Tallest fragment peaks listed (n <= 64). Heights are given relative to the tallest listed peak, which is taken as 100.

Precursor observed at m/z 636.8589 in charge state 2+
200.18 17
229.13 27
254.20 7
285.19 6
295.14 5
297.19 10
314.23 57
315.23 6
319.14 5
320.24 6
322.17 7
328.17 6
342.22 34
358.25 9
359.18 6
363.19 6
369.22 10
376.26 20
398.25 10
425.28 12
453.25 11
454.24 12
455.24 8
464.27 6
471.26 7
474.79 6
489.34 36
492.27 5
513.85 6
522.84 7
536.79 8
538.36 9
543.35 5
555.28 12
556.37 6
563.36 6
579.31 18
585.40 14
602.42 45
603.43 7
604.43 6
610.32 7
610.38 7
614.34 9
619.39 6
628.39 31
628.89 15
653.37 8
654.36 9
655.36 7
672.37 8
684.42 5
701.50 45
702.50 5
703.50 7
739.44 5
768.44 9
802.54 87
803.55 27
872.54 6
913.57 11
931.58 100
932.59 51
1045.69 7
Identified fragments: 931.58 y9; 802.54 y8; 314.23 a4; 932.59 y9 13C; 602.42 y6; 701.50 y7; 489.34 y5; 342.22 b4; 229.13 b3; 803.55 y8 13C; 376.26 y4; 200.18 y2-H2O; 585.40 y6-NH3; 454.24 b5-NH3; 555.28 b6-NH3; 453.25 b5-H2O; 913.57 y9-H2O; 654.36 b7-NH3; 358.25 y4-H2O; 653.37 b7-H2O; 603.43 y6 13C; 471.26 b5; 522.84 y10++; 556.37 b6-NH3 13C; 702.50 y7 13C; 684.42 y7-NH3; 319.14 y3
Rank 1: GGNIETVLLGTAK
Estimated confidence: 99%
Mods: none
Monoisotopic mass: 1271.7085 Da
Explained intensity: 69%
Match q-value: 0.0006
Protein: Vacuolar segregation protein 7 (VAC7, P53950)
Protein positions: 1034-1046
Specificity: one end was not made by the enzyme
Order not fixed by the main ion series: G1-N3, T11-K13

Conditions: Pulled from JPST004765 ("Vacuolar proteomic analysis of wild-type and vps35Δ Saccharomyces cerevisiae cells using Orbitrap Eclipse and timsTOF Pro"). The sample was obtained from Saccharomyces cerevisiae. Sample details: strain: BY4741; material: isolated vacuoles; genotype: wild type; time: stationary phase. Protease for the digest: trypsin. Fragment tolerance: 0.5 m/z.